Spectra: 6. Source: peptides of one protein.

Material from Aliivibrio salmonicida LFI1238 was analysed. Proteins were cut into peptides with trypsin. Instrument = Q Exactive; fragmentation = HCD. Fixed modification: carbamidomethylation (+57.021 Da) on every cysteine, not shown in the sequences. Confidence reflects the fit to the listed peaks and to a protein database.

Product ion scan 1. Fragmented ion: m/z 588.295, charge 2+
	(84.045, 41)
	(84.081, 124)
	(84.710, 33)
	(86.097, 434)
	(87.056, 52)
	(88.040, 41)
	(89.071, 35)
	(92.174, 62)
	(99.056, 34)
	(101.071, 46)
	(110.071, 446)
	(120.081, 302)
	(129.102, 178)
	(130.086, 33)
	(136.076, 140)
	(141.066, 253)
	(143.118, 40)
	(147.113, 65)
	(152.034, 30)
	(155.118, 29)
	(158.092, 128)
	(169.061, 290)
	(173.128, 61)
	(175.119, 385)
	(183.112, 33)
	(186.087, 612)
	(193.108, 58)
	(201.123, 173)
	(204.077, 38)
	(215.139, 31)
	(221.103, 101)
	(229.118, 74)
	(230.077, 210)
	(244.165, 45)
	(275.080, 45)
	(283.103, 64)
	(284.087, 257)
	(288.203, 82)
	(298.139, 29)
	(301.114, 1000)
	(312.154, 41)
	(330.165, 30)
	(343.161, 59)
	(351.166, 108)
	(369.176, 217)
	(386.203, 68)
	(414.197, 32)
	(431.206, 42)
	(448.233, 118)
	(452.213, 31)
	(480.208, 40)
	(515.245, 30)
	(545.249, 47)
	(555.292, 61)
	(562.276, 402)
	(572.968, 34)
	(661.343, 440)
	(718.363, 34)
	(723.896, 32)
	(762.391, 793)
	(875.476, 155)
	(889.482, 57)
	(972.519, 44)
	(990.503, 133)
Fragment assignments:
175.119: y1 +R
288.203: y2 +I
448.233: y3 +C
562.276: y4 +N
661.343: y5 +V
762.391: y6 +T
875.476: y7 +L
990.503: y8 +D
186.087: b2 +AN
301.114: b3 +D
414.197: b4 +L
515.245: b5 +T
431.206: y3-NH3
545.249: y4-NH3
169.061: b2-NH3
283.103: b3-H2O
284.087: b3-NH3
158.092: a2
386.203: a4
173.128: TV-CO internal
183.112: TV-H2O internal
201.123: TV internal
215.139: LT internal
229.118: DL internal
230.077: ND internal
275.080: NC internal
312.154: DLT-H2O internal
330.165: DLT internal
343.161: NDL internal
86.097: imm(L/I)
87.056: imm(N)
88.040: imm(D)
Top candidate: ANDLTVNCIR
Assignment confidence: 99%

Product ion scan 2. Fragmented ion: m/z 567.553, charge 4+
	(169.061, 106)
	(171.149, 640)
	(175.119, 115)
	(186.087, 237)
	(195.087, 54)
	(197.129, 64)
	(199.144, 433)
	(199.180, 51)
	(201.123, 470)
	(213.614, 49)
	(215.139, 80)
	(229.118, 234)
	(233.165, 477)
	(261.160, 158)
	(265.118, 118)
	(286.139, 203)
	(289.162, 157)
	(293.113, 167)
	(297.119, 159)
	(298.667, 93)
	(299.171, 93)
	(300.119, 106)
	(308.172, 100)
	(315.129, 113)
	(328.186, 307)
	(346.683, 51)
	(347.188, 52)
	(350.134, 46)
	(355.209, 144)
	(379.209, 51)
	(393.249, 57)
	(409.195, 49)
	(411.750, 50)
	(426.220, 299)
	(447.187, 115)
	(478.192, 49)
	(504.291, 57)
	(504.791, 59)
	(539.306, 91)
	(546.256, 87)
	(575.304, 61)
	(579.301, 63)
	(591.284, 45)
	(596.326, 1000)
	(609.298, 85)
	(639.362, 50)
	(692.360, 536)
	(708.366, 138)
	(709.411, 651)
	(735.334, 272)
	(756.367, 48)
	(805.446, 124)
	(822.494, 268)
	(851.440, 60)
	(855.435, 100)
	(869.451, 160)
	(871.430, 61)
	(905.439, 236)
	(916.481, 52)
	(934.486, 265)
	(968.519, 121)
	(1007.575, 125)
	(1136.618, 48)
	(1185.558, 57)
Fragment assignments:
175.119: y1 +R
289.162: y2 +N
426.220: y3 +H
213.614: y3++
539.306: y4 +I
596.326: y5 +G
298.667: y5++
709.411: y6 +I
355.209: y6++
822.494: y7 +I
411.750: y7++
1007.575: y9 +GQ
504.291: y9++
1136.618: y10 +E
261.160: b2 +LF
639.362: b6
869.451: b8 +TE
968.519: b9 +V
409.195: y3-NH3
579.301: y5-NH3
851.440: b8-H2O
233.165: a2
186.087: GQ internal
195.087: GH internal
201.123: EV-CO internal
229.118: EV internal
265.118: YE-CO internal
293.113: YE internal
297.119: EGQ-H2O internal
299.171: GQI internal
308.172: LGH internal
315.129: EGQ internal
350.134: YEG internal
379.209: LGHA internal
478.192: YEGQ internal
504.791: y9++ 13C
Top candidate: LFLGHATEVYEGQIIGIHNR
Assignment confidence: 99%
Likely interfering peptide: VVEIPSDFVK (2+, m/z 566.82): b2 199.144, b3 328.186, y3 393.249, y6 692.360, y7 805.446, y8 934.486

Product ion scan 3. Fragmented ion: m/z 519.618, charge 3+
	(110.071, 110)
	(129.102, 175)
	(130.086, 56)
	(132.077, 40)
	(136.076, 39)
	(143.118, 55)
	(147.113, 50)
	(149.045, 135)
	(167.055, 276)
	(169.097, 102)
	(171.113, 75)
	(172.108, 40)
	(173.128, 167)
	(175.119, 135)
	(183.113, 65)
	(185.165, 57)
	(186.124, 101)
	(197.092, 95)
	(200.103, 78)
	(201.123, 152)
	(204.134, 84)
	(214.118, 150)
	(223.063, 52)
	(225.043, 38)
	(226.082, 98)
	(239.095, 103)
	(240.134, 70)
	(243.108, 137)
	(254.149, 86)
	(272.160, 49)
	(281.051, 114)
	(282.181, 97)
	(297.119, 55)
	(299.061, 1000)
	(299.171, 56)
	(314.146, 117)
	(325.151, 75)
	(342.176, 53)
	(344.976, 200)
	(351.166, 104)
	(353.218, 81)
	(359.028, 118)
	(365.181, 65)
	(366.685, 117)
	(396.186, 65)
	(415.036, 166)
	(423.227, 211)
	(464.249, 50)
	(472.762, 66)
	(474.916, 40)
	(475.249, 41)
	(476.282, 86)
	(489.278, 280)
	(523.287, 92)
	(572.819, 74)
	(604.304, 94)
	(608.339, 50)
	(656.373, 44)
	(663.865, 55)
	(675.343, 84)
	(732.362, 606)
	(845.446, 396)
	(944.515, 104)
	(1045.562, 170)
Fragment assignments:
175.119: y1 +R
489.278: y4 +GKE
604.304: y5 +D
675.343: y6 +A
732.362: y7 +G
366.685: y7++
845.446: y8 +I
423.227: y8++
944.515: y9 +V
472.762: y9++
1045.562: y10 +T
523.287: y10++
572.819: y11++ +V
608.339: y12++ +A
214.118: b2 +VN
342.176: b3 +Q
464.249: y9-NH3++
197.092: b2-NH3
325.151: b3-NH3
396.186: b4-NH3
186.124: a2
254.149: AVT-H2O internal
272.160: AVT internal
299.171: QAV internal
314.146: NQA internal
Top candidate: VNQAVTVIGADGKER
Assignment confidence: 99%

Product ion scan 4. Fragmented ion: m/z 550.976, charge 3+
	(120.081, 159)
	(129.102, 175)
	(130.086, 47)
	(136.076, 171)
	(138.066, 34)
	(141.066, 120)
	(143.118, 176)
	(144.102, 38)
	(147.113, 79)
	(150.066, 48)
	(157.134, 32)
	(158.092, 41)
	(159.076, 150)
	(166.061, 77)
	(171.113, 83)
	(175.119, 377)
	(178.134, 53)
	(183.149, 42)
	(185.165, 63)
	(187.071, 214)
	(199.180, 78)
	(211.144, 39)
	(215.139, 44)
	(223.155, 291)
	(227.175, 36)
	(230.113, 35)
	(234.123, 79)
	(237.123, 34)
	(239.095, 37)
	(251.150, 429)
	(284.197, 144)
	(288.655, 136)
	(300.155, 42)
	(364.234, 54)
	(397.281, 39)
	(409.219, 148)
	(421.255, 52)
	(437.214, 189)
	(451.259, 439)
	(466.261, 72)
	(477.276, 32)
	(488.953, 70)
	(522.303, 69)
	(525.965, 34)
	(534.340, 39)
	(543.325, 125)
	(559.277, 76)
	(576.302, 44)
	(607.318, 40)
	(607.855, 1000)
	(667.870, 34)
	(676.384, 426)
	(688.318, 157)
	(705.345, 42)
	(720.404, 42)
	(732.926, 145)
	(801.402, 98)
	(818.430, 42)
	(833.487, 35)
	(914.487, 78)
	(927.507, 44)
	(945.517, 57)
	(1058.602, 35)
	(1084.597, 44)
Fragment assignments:
175.119: y1 +R
576.302: y4 +NMR
288.655: y4++
705.345: y5 +E
818.430: y6 +I
466.261: y7++ +L
607.855: y10++ +LGI
676.384: y11++ +H
451.259: y11+++
732.926: y12++ +L
488.953: y12+++
187.071: b2 +GE
300.155: b3 +L
437.214: b4 +H
607.318: b6 +LG
720.404: b7 +I
833.487: b8 +L
158.092: y1-NH3
559.277: y4-NH3
688.318: y5-NH3
801.402: y6-NH3
914.487: y7-NH3
1084.597: y9-NH3
667.870: y11-NH3++
159.076: a2
409.219: a4
143.118: LG-CO internal
171.113: LG internal
199.180: IL-CO internal
223.155: LH-CO internal
227.175: IL internal
251.150: LH internal
284.197: LGI internal
364.234: LHL internal
397.281: LGIL internal
421.255: LHLG internal
Top candidate: GELHLGILIENMRR
Assignment confidence: 99%

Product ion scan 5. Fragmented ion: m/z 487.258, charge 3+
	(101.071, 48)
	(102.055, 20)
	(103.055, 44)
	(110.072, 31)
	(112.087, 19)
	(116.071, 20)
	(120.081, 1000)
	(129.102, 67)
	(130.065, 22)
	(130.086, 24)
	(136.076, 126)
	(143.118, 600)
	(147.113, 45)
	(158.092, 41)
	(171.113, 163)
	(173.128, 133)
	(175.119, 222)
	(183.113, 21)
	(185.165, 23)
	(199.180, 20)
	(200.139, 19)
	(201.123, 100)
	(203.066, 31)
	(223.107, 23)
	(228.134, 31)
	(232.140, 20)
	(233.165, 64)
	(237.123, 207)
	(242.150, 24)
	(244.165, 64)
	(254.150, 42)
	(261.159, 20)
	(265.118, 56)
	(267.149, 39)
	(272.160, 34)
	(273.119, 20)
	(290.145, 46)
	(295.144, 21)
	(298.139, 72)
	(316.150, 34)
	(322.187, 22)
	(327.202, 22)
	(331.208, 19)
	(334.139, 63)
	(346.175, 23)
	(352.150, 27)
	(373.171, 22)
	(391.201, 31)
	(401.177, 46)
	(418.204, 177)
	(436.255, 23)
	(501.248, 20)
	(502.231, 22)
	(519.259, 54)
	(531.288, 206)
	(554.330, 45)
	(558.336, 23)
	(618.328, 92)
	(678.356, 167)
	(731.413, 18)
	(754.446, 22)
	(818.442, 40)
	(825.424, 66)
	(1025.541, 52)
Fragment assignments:
175.119: y1 +R
290.145: y2 +D
418.204: y3 +Q
531.288: y4 +L
678.356: y5 +F
825.424: y6 +F
1025.541: y8 +SL
171.113: b2 +AV
272.160: b3 +T
158.092: y1-NH3
273.119: y2-NH3
401.177: y3-NH3
254.150: b3-H2O
143.118: a2
244.165: a3
173.128: VT-CO internal
183.113: VT-H2O internal
201.123: VT internal
233.165: LF-CO internal
237.123: TY-CO internal
242.150: LQ internal
261.159: LF internal
265.118: TY internal
267.149: FF-CO internal
295.144: FF internal
334.139: TYS-H2O internal
352.150: TYS internal
101.071: imm(Q)
112.087: imm(R-NH3)
120.081: imm(F)
136.076: imm(Y)
Top candidate: AVTYSLFFLQDR
Assignment confidence: 99%

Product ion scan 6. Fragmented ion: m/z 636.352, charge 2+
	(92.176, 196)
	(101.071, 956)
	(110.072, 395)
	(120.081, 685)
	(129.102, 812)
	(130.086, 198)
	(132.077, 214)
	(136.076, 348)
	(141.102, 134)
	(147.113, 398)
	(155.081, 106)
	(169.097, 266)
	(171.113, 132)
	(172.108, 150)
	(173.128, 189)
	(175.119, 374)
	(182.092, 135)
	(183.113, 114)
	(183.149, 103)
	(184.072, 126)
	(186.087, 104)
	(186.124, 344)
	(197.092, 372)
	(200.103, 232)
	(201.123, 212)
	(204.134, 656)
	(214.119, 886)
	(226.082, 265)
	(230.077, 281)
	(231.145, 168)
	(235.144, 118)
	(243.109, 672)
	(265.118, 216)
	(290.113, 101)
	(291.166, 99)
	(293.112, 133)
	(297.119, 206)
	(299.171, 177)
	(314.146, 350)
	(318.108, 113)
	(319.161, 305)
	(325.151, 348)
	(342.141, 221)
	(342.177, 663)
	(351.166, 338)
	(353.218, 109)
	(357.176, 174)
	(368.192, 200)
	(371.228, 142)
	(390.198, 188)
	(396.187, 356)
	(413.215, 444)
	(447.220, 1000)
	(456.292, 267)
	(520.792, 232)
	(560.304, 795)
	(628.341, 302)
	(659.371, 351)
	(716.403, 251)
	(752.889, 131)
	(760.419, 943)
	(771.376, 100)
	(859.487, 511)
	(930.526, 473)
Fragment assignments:
147.113: y1 +K
204.134: y2 +G
319.161: y3 +D
390.198: y4 +A
447.220: y5 +G
560.304: y6 +I
659.371: y7 +V
760.419: y8 +T
859.487: y9 +V
930.526: y10 +A
214.119: b2 +VN
342.177: b3 +Q
413.215: b4 +A
129.102: y1-H2O
130.086: y1-NH3
520.792: y11-H2O++
197.092: b2-NH3
325.151: b3-NH3
396.187: b4-NH3
186.124: a2
171.113: AV internal
172.108: QA-CO internal
173.128: VT-CO internal
183.113: VT-H2O internal
200.103: QA internal
201.123: VT internal
243.109: NQ internal
299.171: QAV internal
314.146: NQA internal
357.176: IGAD internal
371.228: AVTV internal
101.071: imm(Q)
Top candidate: VNQAVTVIGADGK
Assignment confidence: 99%

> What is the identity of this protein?
Large ribosomal subunit assembly factor BipA (bipA, B6EGQ8).

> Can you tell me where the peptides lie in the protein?
VNQAVTVIGADGK (237-249), VNQAVTVIGADGKER (237-251), GELHLGILIENMRR (366-379), AVTYSLFFLQDR (500-511), LFLGHATEVYEGQIIGIHNR (514-533), ANDLTVNCIR (534-543).

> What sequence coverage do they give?
The covered part amounts to 71 of 609 residues (12%).